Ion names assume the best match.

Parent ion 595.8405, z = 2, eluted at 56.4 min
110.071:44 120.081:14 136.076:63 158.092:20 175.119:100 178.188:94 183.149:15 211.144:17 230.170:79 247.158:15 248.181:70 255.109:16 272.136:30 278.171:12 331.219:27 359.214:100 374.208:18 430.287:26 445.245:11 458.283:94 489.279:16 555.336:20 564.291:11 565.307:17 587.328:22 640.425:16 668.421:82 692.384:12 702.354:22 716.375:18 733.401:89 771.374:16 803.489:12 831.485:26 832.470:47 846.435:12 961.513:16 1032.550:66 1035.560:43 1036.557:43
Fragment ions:
imm. Y	136.076
y_1-NH3	158.092
y_1	175.119
internal-PI-CO	183.149
internal-PI	211.144
tag ion	230.170
y_2-NH3	272.136
a_1	331.219
b_1	359.214
internal-PIY	374.208
a_2	430.287
internal-PIYA	445.245
b_2	458.283
b_3	555.336
precursor-NH3 2+	587.328
a_4	640.425
b_4	668.421
y_6-NH3	716.375
y_6	733.401
a_5	803.489
b_5	831.485
y_7	832.470
Peptide call: (+229.16)-EVPIYANR (0.99)
Modified residues: a TMT 6/10/11-plex tag on the N-terminus; Elemental formula: C51[13C]4H88N13[15N]O15; Theoretical neutral mass: 1189.6658 Da; Precursor error: +0.5 ppm; Intensity explained: 63%; Bonds covered: 6 of 7; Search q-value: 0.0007; Source protein: Disintegrin and metalloproteinase domain-containing protein 9 (ADAM9, Q13443); Species: Homo sapiens; Observed mass: 1189.666 Da; Order not fixed by the main ion series: A6-N7

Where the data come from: Sample organism: Homo sapiens. The proteins had been digested by trypsin. Setup: Q Exactive, HCD.